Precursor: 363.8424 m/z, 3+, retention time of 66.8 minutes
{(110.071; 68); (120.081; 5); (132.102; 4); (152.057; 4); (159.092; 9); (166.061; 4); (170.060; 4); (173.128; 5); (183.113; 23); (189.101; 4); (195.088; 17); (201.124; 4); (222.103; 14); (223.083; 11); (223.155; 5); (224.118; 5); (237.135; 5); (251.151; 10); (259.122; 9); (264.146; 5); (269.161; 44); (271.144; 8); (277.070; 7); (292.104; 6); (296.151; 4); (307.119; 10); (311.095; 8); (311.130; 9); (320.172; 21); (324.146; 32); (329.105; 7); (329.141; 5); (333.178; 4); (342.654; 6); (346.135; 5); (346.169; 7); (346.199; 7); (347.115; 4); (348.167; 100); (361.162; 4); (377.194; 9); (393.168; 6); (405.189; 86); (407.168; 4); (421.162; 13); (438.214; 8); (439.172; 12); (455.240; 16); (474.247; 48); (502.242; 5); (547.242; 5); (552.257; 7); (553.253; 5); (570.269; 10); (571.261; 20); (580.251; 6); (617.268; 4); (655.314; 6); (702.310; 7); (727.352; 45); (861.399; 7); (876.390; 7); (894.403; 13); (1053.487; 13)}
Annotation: 132.102 is y1, 269.161 is y2, 455.240 is y3, 570.269 is y4, 861.399 is y7, 251.151 is y2-H2O, 552.257 is y4-H2O, 348.167 is b3-H2O, 405.189 is b4-H2O, 502.242 is b5-H2O, 617.268 is b6-H2O, 201.124 is a2, 195.088 is internal HG, 237.135 is internal VH, 296.151 is internal WH-CO, 324.146 is internal WH, 407.168 is internal HGPD, 439.172 is internal DWH, 110.071 is Imm-H, 159.092 is Imm-W
Shortlist:
* EVHGPDWHL, firm
Mods: none
Bonds covered: 5 of 8
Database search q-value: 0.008
Species: Homo sapiens
Order not shown by the fragments: E1-V2, H3-P5

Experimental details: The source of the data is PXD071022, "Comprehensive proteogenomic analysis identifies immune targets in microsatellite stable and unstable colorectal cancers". Biological source: Homo sapiens. Experimental condition: material: primary tumor tissue (rectum); clinical group: rectum adenocarcinoma; extract: HLA class I peptides (W6/32 immunoprecipitation). The samples were not digested with a protease. The experiment used Orbitrap Ascend as its mass spectrometer.